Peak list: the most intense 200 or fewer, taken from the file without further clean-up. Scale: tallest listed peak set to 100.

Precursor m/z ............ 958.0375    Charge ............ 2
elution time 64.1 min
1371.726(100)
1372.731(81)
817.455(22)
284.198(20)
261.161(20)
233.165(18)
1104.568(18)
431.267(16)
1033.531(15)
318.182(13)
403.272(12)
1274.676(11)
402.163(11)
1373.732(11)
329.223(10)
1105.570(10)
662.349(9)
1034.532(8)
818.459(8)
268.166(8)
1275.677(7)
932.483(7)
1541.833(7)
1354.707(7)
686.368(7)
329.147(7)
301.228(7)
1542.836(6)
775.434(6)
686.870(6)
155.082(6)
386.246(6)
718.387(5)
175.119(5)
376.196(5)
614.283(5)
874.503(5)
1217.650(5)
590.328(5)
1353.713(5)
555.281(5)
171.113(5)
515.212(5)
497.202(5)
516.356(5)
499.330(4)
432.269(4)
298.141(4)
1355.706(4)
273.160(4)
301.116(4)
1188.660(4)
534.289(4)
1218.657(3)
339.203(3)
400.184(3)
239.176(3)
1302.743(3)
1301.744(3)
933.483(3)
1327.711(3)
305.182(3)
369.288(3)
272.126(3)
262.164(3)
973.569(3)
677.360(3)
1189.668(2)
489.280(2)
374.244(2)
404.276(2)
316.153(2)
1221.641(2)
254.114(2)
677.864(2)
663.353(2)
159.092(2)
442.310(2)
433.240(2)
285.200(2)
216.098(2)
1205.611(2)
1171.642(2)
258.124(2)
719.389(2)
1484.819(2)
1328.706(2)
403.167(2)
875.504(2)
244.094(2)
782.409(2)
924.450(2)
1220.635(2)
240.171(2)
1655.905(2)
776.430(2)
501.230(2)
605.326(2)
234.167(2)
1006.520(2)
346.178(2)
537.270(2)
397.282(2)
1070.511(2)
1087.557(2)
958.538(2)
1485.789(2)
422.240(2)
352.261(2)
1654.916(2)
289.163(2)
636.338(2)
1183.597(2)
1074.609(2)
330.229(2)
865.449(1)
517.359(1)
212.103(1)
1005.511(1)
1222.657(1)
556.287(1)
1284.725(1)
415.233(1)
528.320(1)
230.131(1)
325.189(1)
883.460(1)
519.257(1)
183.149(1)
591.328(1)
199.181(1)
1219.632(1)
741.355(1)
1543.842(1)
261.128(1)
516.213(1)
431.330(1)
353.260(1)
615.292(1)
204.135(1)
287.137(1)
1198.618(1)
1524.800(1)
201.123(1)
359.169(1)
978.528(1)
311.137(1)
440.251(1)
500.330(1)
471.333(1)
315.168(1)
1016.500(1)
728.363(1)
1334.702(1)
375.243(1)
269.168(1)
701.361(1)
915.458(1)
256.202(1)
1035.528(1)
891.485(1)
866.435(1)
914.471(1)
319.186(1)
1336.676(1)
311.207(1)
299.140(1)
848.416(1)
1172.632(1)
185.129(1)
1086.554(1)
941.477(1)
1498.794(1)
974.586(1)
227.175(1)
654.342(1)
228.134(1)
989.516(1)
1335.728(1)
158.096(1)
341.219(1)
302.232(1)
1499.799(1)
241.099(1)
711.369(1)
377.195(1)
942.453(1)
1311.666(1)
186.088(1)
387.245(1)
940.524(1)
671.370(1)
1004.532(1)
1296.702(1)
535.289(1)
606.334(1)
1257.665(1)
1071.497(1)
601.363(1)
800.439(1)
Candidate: unknown

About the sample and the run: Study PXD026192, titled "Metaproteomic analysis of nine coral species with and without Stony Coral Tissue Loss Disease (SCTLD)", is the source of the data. The sample: organism: Pseudodiploria strigosa; material: coral nubbin (tissue with skeleton). The sample was digested using trypsin. Acquired on Orbitrap Fusion Lumos.